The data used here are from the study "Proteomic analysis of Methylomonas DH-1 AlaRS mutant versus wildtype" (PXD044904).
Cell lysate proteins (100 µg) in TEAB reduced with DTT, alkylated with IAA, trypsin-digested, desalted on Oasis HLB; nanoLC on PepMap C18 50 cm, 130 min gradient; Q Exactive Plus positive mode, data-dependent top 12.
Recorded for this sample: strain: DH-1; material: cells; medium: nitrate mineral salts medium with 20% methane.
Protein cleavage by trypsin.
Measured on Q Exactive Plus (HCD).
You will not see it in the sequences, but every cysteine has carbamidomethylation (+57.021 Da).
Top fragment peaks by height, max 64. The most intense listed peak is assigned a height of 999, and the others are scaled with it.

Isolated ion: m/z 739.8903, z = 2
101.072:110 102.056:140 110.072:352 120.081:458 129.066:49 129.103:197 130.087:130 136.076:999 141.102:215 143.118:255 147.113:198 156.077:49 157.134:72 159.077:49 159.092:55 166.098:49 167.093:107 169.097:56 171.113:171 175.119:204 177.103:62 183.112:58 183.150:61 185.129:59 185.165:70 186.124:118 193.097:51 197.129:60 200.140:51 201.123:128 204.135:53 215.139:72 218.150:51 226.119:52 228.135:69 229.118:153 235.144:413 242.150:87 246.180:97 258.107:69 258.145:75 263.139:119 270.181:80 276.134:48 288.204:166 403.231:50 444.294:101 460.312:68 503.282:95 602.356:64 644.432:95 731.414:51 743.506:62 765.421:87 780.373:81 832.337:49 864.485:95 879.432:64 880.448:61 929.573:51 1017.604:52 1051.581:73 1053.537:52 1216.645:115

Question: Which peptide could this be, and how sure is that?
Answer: LDESGIVYVGAEVK [high, 99%]

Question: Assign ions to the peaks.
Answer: 136.08: immonium Y, 147.11: y1, 129.10: y1-H2O, 229.12: b2, 102.06: immonium E, 130.09: y1-NH3, 201.12: a2, 246.18: y2, 503.28: y5, 864.49: y8, 765.42: y7, 270.18: int GIV, 258.15: int SGI, 228.14: int VGA, 258.11: int GAE, 602.36: y6

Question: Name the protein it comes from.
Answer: DNA-directed RNA polymerase subunit beta (rpoB, A0A177LSK4, Methylomonas methanica), residues 871 to 884 (other genes whose proteins hold it: 1).

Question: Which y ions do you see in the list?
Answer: y1, y2, y5, y6, y7 and y8.

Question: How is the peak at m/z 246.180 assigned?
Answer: The annotation at m/z 246.180 is y2, which stands for the last 2 residues (VK), charge 1+.